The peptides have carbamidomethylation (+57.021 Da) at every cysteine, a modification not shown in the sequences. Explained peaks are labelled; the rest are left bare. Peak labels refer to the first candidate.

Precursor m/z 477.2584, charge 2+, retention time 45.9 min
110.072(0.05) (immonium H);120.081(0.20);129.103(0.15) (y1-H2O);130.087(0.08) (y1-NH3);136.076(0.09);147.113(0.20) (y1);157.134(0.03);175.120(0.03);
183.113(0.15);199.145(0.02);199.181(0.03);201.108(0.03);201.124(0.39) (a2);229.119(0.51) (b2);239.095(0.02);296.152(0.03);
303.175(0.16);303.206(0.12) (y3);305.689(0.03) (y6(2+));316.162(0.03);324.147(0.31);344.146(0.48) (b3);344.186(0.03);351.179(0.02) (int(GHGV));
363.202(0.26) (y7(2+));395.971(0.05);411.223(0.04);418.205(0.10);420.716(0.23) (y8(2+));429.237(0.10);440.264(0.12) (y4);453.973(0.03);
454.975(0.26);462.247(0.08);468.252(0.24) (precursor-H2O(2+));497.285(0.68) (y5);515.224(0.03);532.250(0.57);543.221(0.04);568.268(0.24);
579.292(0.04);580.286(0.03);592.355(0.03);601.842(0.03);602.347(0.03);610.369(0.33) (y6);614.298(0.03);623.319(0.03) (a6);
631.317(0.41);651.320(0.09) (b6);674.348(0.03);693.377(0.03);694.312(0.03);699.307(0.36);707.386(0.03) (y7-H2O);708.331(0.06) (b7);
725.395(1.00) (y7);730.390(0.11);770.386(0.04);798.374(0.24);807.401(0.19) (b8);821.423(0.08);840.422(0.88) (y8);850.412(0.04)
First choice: LDDIGHGVK (almost certain)
Elemental formula: C41H68N12O14 | Calculated mass: 952.4978 Da | Explained intensity: 59% | From protein: Abl interactor 2 (ABI2, Q9NYB9) | Organism: Homo sapiens | Measured neutral mass: 952.502 Da

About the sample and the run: The sample was obtained from Homo sapiens. Fragmentation was carried out by HCD.